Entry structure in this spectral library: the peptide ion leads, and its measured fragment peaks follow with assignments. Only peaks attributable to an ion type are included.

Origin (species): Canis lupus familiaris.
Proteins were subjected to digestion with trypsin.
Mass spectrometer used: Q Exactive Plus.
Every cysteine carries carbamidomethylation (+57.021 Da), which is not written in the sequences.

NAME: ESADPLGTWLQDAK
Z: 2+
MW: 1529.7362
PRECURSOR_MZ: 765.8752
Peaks
(131.082,3) (internal SA-CO)
(147.113,19) (y1)
(159.076,14) (internal SA)
(159.092,19) (immonium W)
(183.149,53) (internal PL-CO)
(185.092,10) (internal DP-CO)
(187.071,17) (internal AD)
(189.087,21) (a2)
(199.071,40) (b2-H2O)
(211.144,25) (internal PL)
(213.087,13) (internal DP)
(217.082,20) (b2)
(218.150,32) (y2)
(244.091,5) (internal QD)
(268.166,11) (internal PLG)
(270.108,36) (b3-H2O)
(272.173,4) (internal WL-CO)
(274.103,13) (internal SAD)
(284.123,4) (internal ADP)
(288.133,4) (internal TW)
(300.170,4) (internal WL)
(315.130,4) (internal QDA)
(326.171,5) (internal DPL)
(333.177,24) (y3)
(345.155,13) (internal GTW)
(357.178,5) (internal LQD)
(369.213,11) (internal PLGT)
(385.135,40) (b4-H2O)
(401.216,3) (internal TWL)
(403.146,10) (b4)
(458.241,9) (internal LGTW)
(461.235,32) (y4)
(482.188,21) (b5-H2O)
(500.199,5) (b5)
(543.257,5) (internal WLQD)
(555.292,9) (internal PLGTW)
(564.805,23) (y10(2+))
(574.320,35) (y5)
(595.270,5) (b6-H2O)
(613.281,4) (b6)
(652.299,4) (b7-H2O)
(668.381,8) (internal PLGTWL)
(670.307,4) (b7)
(760.399,33) (y6)
(771.358,3) (b8)
(861.447,19) (y7)
(918.467,100) (y8)
(1031.553,27) (y9)
(1128.605,92) (y10)
(1243.633,10) (y11)
(1314.667,3) (y12)
//
Estimated confidence: 0.99